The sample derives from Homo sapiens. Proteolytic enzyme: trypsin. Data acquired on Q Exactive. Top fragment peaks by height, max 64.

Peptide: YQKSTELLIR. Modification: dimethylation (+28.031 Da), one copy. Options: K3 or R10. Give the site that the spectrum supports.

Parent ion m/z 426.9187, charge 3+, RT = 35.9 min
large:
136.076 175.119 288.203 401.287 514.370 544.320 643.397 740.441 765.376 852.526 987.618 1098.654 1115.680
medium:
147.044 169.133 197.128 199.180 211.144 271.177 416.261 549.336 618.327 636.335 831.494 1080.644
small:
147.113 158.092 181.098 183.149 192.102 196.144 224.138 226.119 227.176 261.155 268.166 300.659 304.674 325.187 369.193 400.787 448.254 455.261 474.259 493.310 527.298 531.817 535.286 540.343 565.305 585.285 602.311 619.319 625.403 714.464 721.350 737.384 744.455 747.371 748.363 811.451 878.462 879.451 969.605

YQK[Dimethyl]STELLIR, with K3 as the site. A modification at K3 accounts for y3 at 401.287, y4 at 514.370 and b6 at 765.376, whereas one at R10 does not.

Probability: 90%
Annotated peaks:
136.08  imm(Y)
158.09  y1-NH3
175.12  y1
199.18  int(LL-CO)
227.18  int(LL)
271.18  y2-NH3
288.20  y2
401.29  y3
448.25  b3
514.37  y4
535.29  b4
549.34  y9-H2O++
618.33  b5-H2O
625.40  y5-H2O
636.34  b5
737.38  a6
744.46  y6
747.37  b6-H2O
765.38  b6
831.49  y7
878.46  b7
969.61  y8-H2O
987.62  y8
1098.65  y9-NH3
1115.68  y9